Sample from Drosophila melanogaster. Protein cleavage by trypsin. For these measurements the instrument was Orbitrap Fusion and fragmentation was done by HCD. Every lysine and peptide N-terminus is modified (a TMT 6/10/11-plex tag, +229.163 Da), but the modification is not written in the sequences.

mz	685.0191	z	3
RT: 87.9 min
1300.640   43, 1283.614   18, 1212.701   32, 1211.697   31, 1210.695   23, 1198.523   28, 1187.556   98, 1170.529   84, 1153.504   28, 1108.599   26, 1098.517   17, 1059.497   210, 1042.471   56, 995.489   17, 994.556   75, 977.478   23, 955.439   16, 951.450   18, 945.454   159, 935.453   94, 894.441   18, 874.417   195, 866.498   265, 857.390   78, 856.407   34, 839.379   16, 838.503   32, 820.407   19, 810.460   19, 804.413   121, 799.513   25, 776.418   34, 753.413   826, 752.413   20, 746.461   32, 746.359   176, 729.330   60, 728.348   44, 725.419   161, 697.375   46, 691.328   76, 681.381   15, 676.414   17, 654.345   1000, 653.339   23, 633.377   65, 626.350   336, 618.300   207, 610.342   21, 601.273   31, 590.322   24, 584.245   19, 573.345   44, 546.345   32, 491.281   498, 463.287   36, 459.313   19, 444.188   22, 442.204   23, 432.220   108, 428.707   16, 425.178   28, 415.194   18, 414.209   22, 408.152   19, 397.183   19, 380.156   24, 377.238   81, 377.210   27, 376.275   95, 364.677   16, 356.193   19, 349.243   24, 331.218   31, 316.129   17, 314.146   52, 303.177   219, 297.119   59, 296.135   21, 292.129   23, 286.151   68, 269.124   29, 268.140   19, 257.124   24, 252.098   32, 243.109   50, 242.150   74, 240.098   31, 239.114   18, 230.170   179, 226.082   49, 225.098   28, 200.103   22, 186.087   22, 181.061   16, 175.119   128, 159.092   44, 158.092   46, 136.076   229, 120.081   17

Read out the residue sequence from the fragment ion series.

The precursor sits at m/z 685.0191 with charge 3+, so the neutral mass is 2052.035 Da.

y fragments, read from the C-terminus, starting with one water and one proton (19.018):
y1 175.119: +156.101 = R
y2 303.177: +128.058 = Q
y3 432.220: +129.043 = E
y4 618.300: +186.080 = W
y5 746.359: +128.059 = Q
y6 874.417: +128.058 = Q
y7 945.454: +71.037 = A
y8 1059.497: +114.043 = N
y9 1187.556: +128.059 = Q
y10 1300.640: +113.084 = L/I
MH+ exceeds the last y ion by 752.40, corresponding to a gap of unknown composition

Start at 1.007 (a proton) and follow the b series from the N-terminus:
b1 377.238: +376.231 = F with the terminal +229.16
b2 491.281: +114.043 = N
b3 654.345: +163.064 = Y
b4 753.413: +99.068 = V
b5 866.498: +113.085 = L/I
b6 994.556: +128.058 = Q
b7 1108.599: +114.043 = N

Spectrum assigned to FNYVIQNAQQWEQR (calc. 2052.038 Da). The masses do not tell L from I, so that choice is not read from the ladders.

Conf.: very strong, 99%
Explained peaks: 120.08 [imm F], 136.08 [imm Y], 158.09 [y1-NH3], 159.09 [imm W], 175.12 [y1], 186.09 [int(NA)], 200.10 [int(AQ)], 230.17 [intact tag], 242.15 [int(IQ)], 243.11 [int(QN)], 257.12 [int(QQ)], 286.15 [y2-NH3], 303.18 [y2], 314.15 [int(QNA)], 316.13 [int(WE)], 349.24 [a1], 356.19 [int(IQN)], 364.68 [y5-H2O++], 377.24 [b1], 414.21 [y3-H2O], 415.19 [y3-NH3], 428.71 [y6-H2O++], 432.22 [y3], 442.20 [int(QNAQ)], 444.19 [int(QWE)], 463.29 [a2], 491.28 [b2], 601.27 [y4-NH3], 618.30 [y4], 626.35 [a3], 654.35 [b3], 725.42 [a4], 728.35 [y5-H2O], 729.33 [y5-NH3], 746.36 [y5], 753.41 [b4], 838.50 [a5], 856.41 [y6-H2O], 857.39 [y6-NH3], 866.50 [b5], 874.42 [y6], 945.45 [y7], 994.56 [b6], 1042.47 [y8-NH3], 1059.50 [y8], 1108.60 [b7], 1170.53 [y9-NH3], 1187.56 [y9], 1283.61 [y10-NH3], 1300.64 [y10]